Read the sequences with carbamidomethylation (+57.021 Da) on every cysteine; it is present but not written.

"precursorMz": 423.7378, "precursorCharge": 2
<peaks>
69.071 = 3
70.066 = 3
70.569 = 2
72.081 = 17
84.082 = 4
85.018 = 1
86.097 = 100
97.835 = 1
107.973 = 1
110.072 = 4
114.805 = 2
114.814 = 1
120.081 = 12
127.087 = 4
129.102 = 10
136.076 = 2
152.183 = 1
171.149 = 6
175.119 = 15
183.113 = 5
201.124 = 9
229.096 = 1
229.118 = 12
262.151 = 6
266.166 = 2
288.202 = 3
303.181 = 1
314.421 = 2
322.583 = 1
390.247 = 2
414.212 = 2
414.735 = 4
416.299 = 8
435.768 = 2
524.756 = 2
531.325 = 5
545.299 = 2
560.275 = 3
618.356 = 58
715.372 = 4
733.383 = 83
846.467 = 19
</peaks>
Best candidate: IDSDKIR - 99%
PTMs: none
Calculated mass: 845.4607 Da
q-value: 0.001
From protein: Polyribonucleotide nucleotidyltransferase (pnp, Q9HV59)
Residues: 561-567
Organism: Pseudomonas aeruginosa
Order taken from the database: none
Matched peaks: 84.082 immonium K-NH3, 86.097 immonium L/I, 175.119 y1, 201.124 a2, 229.118 b2, 266.166 y4^2+, 288.202 y2, 414.735 parent-H2O^2+, 416.299 y3, 531.325 y4, 618.356 y5, 715.372 y6-H2O, 733.383 y6, 846.467 parent

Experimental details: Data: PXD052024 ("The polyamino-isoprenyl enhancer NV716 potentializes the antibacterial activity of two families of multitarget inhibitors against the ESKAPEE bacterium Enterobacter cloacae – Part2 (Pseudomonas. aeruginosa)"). Organism: Pseudomonas aeruginosa BWHPSA046. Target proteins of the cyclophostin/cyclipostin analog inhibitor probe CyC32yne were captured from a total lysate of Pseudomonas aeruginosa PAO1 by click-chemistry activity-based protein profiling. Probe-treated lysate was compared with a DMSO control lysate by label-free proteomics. Sample details: strain: PAO1; material: total cell lysate; extract: streptavidin enrichment of desthiobiotin-clicked proteins. Enzymatic digestion was performed using trypsin. Instrument for these spectra: Q Exactive Plus. Note that fragments of known charge are reported as if singly charged.